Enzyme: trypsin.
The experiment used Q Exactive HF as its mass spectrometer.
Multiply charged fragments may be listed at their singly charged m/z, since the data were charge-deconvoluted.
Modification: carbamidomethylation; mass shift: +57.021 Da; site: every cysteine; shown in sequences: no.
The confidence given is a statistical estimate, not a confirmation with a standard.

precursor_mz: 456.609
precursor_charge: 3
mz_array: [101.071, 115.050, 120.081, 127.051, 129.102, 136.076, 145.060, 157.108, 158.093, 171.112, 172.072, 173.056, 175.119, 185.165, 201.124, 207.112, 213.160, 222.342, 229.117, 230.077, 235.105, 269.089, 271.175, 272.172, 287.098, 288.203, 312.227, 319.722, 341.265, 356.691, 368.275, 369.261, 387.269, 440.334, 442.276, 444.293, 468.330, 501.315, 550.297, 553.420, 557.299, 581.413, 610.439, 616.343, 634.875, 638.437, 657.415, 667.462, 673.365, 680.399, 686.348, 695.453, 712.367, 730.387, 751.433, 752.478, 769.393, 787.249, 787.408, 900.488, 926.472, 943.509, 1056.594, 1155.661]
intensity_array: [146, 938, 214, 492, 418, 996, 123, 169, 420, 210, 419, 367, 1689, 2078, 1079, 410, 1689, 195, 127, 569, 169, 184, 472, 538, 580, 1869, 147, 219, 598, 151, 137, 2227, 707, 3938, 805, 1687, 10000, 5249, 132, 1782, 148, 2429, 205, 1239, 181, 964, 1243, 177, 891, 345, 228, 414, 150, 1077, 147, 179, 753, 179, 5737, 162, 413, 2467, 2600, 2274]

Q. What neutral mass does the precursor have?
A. With 1.00728 as the proton mass, (m/z − 1.00728) × 3 = 1366.805 Da.

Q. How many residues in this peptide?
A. It has 14 residues.

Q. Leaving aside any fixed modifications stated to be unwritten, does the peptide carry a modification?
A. Nope.

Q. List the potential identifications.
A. RVLVIGGGDGGVLR - confident, 99%

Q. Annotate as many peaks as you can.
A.
b4 468.330
y9 787.408
y5 501.315
a4 440.334
b5 581.413
b3 369.261
int. VL-CO 185.165
y2 288.203
a5 553.420
y1 175.119
int. VL 213.160
y4 444.293
y6 616.343
y8 730.387
b6 638.437
int. GG 115.050
y7 673.365
y9-H2O 769.393
y3 387.269
a3 341.265
int. GGGD 287.098
int. GGD 230.077
y2-NH3 271.175
y1-NH3 158.093
int. GGG 172.072
b7 695.453
int. GD 173.056
b6^2+ 319.722
b2-NH3^2+ 120.081
int. IG 171.112
a6 610.439
b8 752.478
a7 667.462
y1-H2O 157.108
y10 900.488
y8-H2O^2+ 356.691
y8-H2O 712.367
int. VLV 312.227
int. GD-CO 145.060

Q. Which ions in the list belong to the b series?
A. b3, b4, b5, b6, b7 and b8.

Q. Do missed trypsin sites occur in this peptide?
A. The number of missed sites is 1: after R1.